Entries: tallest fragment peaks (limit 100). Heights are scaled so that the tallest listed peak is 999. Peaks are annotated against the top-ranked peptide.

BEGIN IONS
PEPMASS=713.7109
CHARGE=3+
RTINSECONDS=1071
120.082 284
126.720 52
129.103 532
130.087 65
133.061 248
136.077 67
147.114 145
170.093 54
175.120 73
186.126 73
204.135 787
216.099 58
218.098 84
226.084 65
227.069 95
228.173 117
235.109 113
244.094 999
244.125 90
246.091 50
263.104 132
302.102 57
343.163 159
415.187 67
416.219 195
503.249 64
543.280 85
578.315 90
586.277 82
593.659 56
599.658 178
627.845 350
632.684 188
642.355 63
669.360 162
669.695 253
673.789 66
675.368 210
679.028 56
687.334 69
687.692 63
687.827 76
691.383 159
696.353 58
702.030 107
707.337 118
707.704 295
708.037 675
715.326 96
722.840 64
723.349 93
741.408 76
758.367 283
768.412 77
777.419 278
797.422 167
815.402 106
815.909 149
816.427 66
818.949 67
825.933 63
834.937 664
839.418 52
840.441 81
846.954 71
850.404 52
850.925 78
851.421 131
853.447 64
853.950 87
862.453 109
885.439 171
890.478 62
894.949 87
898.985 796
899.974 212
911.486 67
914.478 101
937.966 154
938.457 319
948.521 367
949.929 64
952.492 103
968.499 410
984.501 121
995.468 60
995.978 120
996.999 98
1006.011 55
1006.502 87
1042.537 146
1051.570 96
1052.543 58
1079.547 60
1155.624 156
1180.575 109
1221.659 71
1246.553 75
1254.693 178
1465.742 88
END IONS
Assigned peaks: y1 +K at 147.11, y2 +G at 204.14, y4 +PD at 416.22, y5 +S at 503.25, y8 +PGT at 758.37, y9 +R at 914.48, y10 +Q at 1042.54, y11 +I at 1155.62, y11++ at 578.32, y12 +V at 1254.69, y12++ at 627.85, y15++ +EGI at 777.42, y16++ +D at 834.94, y17++ +K at 898.99, y17+++ at 599.66, y18++ +V at 948.52, y18+++ at 632.68, b2 +DQ at 244.09, b3 +V at 343.16, b5 +KD at 586.28, b6 +E at 715.33, b8 +GI at 885.44, b9 +V at 984.50, b12++ +IQR at 691.38, b14++ +PG at 768.41, b15++ +T at 818.95, b16++ +S at 862.45, b18++ +PD at 968.50, b19++ +G at 997.00, y1-H2O at 129.10, y1-NH3 at 130.09, y2-H2O at 186.13, y13-H2O++ at 675.37, y16-H2O++ at 825.93, y17-NH3++ at 890.48, b2-H2O at 226.08, b2-NH3 at 227.07, b16-H2O++ at 853.45, b16-NH3++ at 853.95, a2 at 216.10, a6 at 687.33, parent-H2O+++ at 707.70, parent-NH3+++ at 708.04, int. VK at 228.17, int. DEG at 302.10, int. DEGI at 415.19
Match: DQVKDEGIVIQRPGTSPDGK
Probability correct: 99%
Mods: none
Elemental formula: C90H151N27O33
Theoretical neutral mass: 2138.0968 Da
Mass error: +6.6 ppm
Intensity explained: 65%
Bond coverage: 15 of 19
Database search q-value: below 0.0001
From protein: Protein translocase subunit SecD (secD, A0A4P6HNP5)
Protein positions: 79-98
Measured neutral mass: 2138.111 Da

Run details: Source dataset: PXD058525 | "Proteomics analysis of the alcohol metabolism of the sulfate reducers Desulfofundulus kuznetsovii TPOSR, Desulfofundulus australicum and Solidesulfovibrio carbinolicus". Experimental condition: material: cells; genotype: wild type; treatment: electron donor: methanol; dose: 20 mM; medium: sulfate basal medium with cobalt and vitamin B12; time: mid-exponential phase. Protease used: trypsin. Instrument = Orbitrap Exploris 480; fragmentation = HCD.